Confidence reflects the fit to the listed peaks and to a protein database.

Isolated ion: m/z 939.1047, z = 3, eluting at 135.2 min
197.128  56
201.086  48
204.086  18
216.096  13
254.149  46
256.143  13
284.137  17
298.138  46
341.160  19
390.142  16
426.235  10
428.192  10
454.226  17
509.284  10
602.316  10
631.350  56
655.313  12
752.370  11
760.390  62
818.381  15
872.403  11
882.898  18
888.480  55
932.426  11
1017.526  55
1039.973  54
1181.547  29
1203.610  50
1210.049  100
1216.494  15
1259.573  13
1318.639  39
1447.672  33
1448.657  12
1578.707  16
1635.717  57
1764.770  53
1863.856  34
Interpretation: AEPVGPWSQVEGMEDWEKESQLQR 99%
PTMs: none
Intensity explained: 92%
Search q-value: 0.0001
Observed mass: 2814.292 Da
Identified fragments: 1210.049 (y20^2) | 760.390 (y6) | 1635.717 (y13) | 197.128 (internal PV) | 631.350 (y5) | 888.480 (y7) | 1017.526 (y8) | 1039.973 (y17^2) | 1764.770 (y14) | 1203.610 (y9) | 201.086 (b2) | 298.138 (b3) | 254.149 (internal PVG) | 1318.639 (y10) | 1863.856 (y15) | 1447.672 (y11) | 1181.547 (y19^2) | 341.160 (internal GPW) | 882.898 (y14^2) | 454.226 (b5) | 284.137 (internal PW) | 1578.707 (y12) | 818.381 (y13^2) | 1259.573 (y21^2) | 216.096 (internal SQ) | 256.143 (internal PW-CO) | 932.426 (y15^2) | 872.403 (y22^3) | 602.316 (y9^2) | 426.235 (a5) | 428.192 (internal GPWS)

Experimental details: For digestion, trypsin was used. What were the spectra measured on? Q Exactive Plus.